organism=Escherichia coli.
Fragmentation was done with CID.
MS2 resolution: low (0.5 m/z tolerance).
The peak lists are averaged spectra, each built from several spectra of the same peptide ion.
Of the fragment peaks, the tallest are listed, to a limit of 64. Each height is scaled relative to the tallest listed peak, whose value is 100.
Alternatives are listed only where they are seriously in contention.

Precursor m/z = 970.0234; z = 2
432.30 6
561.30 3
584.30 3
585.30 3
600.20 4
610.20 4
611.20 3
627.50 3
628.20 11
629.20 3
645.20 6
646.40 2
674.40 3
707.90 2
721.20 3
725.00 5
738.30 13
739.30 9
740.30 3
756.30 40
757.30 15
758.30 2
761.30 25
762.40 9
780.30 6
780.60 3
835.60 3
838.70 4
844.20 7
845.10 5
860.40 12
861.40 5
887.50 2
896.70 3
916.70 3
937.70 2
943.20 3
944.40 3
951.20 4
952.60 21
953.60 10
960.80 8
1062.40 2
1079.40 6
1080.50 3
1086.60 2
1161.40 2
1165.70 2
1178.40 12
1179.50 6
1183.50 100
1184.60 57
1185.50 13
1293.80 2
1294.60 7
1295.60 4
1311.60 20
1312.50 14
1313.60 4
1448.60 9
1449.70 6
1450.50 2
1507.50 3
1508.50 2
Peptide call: FSQQHQPLLVSLESLGR
Confidence: secure, 99%
Also possible: none in contention
Formula: C86H139N25O26
Calculated monoisotopic mass: 1938.0323 Da
Bond coverage: 9 of 16
Protein: Phosphate-specific transport system accessory protein PhoU (phoU, P0A9K7)
Position in protein: 117-133
Residues whose order the peaks leave open: F1-Q4, S14-R17
Marked peaks: [(1183.50, "y11"), (1184.60, "y11 iso1"), (756.30, "b6"), (761.30, "y7"), (1311.60, "y12"), (757.30, "b6 iso1"), (1312.50, "y12 iso1"), (738.30, "b6-H2O"), (860.40, "y8"), (1178.40, "b10"), (628.20, "b5"), (1448.60, "y13"), (762.40, "y7 iso1"), (960.80, "precursor-H2O^2+"), (1294.60, "y12-NH3"), (1179.50, "b10 iso1"), (1079.40, "b9"), (1449.70, "y13 iso1"), (432.30, "y4"), (861.40, "y8 iso1"), (725.00, "y13^2+"), (600.20, "a5"), (1295.60, "y12-NH3 iso1"), (610.20, "b5-H2O"), (1080.50, "b9 iso1"), (1507.50, "b13"), (561.30, "y5"), (629.20, "b5 iso1"), (674.40, "y6"), (1062.40, "b9-NH3"), (1508.50, "b13 iso1"), (1161.40, "b10-NH3"), (1165.70, "y11-H2O"), (1086.60, "y10")]